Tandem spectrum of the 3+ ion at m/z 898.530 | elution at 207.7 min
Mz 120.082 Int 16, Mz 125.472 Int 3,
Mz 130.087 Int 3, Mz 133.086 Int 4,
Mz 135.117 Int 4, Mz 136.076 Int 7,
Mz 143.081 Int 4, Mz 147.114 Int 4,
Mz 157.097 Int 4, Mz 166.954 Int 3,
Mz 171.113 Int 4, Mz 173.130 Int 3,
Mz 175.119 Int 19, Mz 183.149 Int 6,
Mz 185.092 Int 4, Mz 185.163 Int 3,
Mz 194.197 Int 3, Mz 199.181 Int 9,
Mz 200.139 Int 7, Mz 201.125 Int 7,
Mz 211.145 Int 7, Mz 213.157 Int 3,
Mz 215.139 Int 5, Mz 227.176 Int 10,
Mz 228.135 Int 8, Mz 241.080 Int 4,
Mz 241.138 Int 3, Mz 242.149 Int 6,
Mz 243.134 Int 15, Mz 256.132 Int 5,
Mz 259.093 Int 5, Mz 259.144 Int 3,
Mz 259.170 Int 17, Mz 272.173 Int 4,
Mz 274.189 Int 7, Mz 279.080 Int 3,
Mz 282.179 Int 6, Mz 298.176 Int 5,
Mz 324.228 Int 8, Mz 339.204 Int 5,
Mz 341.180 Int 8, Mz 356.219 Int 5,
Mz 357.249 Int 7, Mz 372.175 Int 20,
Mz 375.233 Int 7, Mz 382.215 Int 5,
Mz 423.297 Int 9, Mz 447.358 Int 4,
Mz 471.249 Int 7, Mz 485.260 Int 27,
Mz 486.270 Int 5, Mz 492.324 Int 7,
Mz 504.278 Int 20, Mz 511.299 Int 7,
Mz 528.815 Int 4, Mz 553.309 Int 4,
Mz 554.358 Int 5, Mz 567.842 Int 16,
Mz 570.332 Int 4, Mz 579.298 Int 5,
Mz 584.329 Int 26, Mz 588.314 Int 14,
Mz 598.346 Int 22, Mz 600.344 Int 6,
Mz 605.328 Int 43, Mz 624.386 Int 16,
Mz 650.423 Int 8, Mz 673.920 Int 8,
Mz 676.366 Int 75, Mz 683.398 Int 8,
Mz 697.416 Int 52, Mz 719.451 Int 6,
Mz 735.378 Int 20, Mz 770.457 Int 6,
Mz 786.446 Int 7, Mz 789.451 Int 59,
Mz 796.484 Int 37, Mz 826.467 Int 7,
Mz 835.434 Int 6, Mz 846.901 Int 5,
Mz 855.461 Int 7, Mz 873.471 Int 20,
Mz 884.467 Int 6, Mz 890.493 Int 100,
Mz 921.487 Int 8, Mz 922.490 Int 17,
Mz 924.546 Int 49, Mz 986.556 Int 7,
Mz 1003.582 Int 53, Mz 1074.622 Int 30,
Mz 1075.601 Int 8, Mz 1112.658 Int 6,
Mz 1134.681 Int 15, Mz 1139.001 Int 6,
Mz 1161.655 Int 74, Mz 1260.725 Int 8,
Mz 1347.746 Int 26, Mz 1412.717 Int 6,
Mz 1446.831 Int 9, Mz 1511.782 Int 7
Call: ILEELVVQPLLVSVSALTLATETVR
Conf.: very strong, 99%
Modifications: none; Chemical formula: C122H213N29O38; Share of listed intensity explained: 69%; Taxon: Homo sapiens; Observed mass: 2692.568 Da; Order taken from the database: P9-L10
Matched peaks:
- y1 +R, 175.119
- y2 +V, 274.189
- y3 +T, 375.233
- y4 +E, 504.278
- y5 +T, 605.328
- y6 +A, 676.366
- y7 +L, 789.451
- y8 +T, 890.493
- y9 +L, 1003.582
- y10 +A, 1074.622
- y11 +S, 1161.655
- y12 +V, 1260.725
- y13 +S, 1347.746
- y14 +V, 1446.831
- b2 +IL, 227.176
- b3 +E, 356.219
- b4 +E, 485.260
- b5 +L, 598.346
- b6 +V, 697.416
- b7 +V, 796.484
- b8 +Q, 924.546
- b10 +PL, 1134.681
- y4-H2O, 486.270
- y8-NH3, 873.471
- y9-NH3, 986.556
- y10-H2O^2, 528.815
- a2, 199.181
- int(TV-CO), 173.130
- int(PL-CO), 183.149
- int(VQ-CO), 200.139
- int(TV), 201.125
- int(PL), 211.145
- int(LT), 215.139
- int(VQ), 228.135
- int(EE-H2O), 241.080
- int(LE), 243.134
- int(EE), 259.093
- int(PLL), 324.228
- int(QPL), 339.204
- int(LEE), 372.175
- int(PLLV), 423.297
- int(EELV), 471.249

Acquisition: The biological source of the sample is Homo sapiens. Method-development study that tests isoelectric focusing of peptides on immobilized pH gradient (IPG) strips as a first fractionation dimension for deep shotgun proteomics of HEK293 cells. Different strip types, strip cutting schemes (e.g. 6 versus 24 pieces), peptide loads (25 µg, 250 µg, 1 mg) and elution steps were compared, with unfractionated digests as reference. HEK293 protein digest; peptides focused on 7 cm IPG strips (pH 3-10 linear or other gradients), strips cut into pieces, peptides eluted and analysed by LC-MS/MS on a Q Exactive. Sample details: run type: fraction series; strain: HEK293; material: cells; dose: 250 µg peptide; fraction: 01. The spectra were recorded with HCD fragmentation.